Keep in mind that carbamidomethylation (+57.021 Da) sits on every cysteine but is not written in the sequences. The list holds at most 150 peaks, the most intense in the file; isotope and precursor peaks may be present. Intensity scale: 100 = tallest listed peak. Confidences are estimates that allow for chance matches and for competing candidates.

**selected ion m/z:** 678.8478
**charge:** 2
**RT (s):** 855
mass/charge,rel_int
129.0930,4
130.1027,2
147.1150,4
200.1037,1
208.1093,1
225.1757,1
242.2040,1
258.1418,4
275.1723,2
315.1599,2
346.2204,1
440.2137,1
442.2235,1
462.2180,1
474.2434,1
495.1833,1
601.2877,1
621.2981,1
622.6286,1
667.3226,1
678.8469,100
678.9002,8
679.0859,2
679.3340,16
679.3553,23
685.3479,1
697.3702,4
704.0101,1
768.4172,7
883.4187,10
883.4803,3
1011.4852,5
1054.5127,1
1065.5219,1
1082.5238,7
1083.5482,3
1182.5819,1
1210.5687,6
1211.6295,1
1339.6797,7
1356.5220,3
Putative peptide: RIYTYADQAQK
Confidence: near certain
Monoisotopic mass: 1355.6834 Da
Error: -1.7 ppm
Matched intensity: 62%
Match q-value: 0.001
Source protein: t-SNARE coiled-coil homology domain-containing protein (T265_06001, A0A074ZTZ7)
Residues: 106-116
Protein's organism: Opisthorchis viverrini
Measured neutral mass: 1355.681 Da
Fragment annotation: 147.1150 -> y1, 275.1723 -> y2, 697.3702 -> b5, 768.4172 -> b6, 883.4187 -> b7, 442.2235 -> b7^2, 1011.4852 -> b8, 1082.5238 -> b9, 1210.5687 -> b10, 258.1418 -> y2-17, 1182.5819 -> y10-18, 1065.5219 -> b9-17, 678.8469 -> p^2, 200.1037 -> int(QA)

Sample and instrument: Organism: Opisthorchis viverrini. Sample details: material: extracellular vesicles pelleting at 15,000 g (microvesicles); extract: EV cargo (luminal) proteins. Proteolysis: trypsin. The instrument used was TripleTOF 6600.